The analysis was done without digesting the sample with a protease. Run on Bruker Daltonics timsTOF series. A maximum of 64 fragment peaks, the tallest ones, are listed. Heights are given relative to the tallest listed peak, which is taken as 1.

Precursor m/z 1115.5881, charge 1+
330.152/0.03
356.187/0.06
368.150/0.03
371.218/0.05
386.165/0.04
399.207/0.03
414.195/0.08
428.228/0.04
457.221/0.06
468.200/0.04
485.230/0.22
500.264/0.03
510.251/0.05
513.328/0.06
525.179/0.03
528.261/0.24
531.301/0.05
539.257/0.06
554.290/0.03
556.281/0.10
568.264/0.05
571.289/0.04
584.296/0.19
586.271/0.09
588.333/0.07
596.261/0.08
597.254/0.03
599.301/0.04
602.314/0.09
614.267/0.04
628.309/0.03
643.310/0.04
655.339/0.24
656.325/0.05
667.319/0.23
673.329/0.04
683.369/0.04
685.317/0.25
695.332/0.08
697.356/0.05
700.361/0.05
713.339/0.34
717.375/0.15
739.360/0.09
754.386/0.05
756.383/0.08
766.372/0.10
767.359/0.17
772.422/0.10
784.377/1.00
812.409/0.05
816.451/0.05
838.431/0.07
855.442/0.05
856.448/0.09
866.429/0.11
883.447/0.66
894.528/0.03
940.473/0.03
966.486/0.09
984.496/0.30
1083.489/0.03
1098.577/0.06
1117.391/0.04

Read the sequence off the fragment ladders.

The precursor, m/z 1115.5881 with charge state 1+, has neutral mass 1114.581 Da.

y series read C-terminus first; origin at water plus a proton (19.018):
y? 531.301: +512.283 = an open gap
y? 588.333: +57.032 = G
y? 717.375: +129.042 = E
y? 816.451: +99.076 = V
Spacing between the final y ion and MH+: 299.14 = an open gap

Starting from a proton (1.007), the b series reads from the N-terminus:
b? 528.261: +527.254 = an open gap
b? 713.339: +185.078 = a gap (could be A + N, or G + Q, in either order)
b? 784.377: +71.038 = A
b? 883.447: +99.070 = V
b? 984.496: +101.049 = T
Gap from the last b ion to MH+ - H2O: 113.08 = L/I

b 713.339 plus y 531.301 differs from the neutral mass plus two protons by 128.04 = Q

Together the steps give [299.14]VEGQAVTL, with each open stretch written as its mass. Any L could be I.

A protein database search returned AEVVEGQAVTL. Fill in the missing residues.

AEV weighs 299.148, for the gap of 299.14.
Calculated mass 1114.587 Da; observed 1114.581 Da.

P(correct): 99%
Annotation: 356.187 is internal GQAV, 386.165 is internal EGQA, 414.195 is internal VEGQ, 457.221 is internal EVVE, 500.264 is a5, 510.251 is b5-H2O, 528.261 is b5, 531.301 is y5, 588.333 is y6, 695.332 is b7-H2O, 713.339 is b7, 717.375 is y7, 756.383 is a8, 766.372 is b8-H2O, 767.359 is b8-NH3, 784.377 is b8, 816.451 is y8, 855.442 is a9, 866.429 is b9-NH3, 883.447 is b9, 966.486 is b10-H2O, 984.496 is b10, 1098.577 is prec-NH3